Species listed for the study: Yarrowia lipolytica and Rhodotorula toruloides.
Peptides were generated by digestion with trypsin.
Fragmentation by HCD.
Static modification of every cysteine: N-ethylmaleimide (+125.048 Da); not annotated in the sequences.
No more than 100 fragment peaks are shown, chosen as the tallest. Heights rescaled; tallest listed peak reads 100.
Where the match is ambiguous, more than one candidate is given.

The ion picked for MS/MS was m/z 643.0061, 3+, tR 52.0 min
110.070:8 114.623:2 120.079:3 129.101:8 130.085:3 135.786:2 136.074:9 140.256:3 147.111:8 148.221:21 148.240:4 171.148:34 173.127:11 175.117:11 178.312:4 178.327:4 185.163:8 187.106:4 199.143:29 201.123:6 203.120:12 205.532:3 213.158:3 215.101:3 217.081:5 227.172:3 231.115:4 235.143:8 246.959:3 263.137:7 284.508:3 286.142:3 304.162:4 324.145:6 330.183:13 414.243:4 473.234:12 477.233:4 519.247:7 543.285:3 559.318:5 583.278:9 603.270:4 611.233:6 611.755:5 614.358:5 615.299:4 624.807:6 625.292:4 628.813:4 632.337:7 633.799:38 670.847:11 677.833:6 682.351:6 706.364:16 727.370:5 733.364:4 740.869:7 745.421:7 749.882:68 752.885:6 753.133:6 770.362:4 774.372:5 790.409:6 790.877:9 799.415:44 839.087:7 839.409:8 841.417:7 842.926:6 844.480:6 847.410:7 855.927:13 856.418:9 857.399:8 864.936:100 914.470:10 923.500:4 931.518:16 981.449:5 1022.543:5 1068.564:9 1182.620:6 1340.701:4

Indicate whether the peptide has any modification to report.
No.

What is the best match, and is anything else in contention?
VVMVSAGTNHSVLLAESGR [secure]

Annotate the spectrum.
y1 175.117
y5 519.247
y6 632.337
y7 745.421
y8 844.480
y9 931.518
y10 1068.564
y11 1182.620
y13 1340.701
y13++ 670.847
y14++ 706.364
y15++ 749.882
y16++ 799.415
y17++ 864.936
y18++ 914.470
b2 199.143
b3 330.183
y15-H2O++ 740.869
y16-H2O++ 790.409
y17-H2O++ 855.927
y17-NH3++ 856.418
b8-H2O 727.370
b9-H2O 841.417
b12-NH3++ 583.278
a2 171.148
VL-CO internal 185.163
VS internal 187.106
VM-CO internal 203.120
VL internal 213.158
ES internal 217.081
VM internal 231.115
H immonium 110.070

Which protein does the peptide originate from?
Regulator of chromosome condensation 1/beta-lactamase-inhibitor protein II (AAT19DRAFT_12322, A0A2T0AFZ0, Rhodotorula toruloides), residues 192 to 210 (shared; other genes: 1).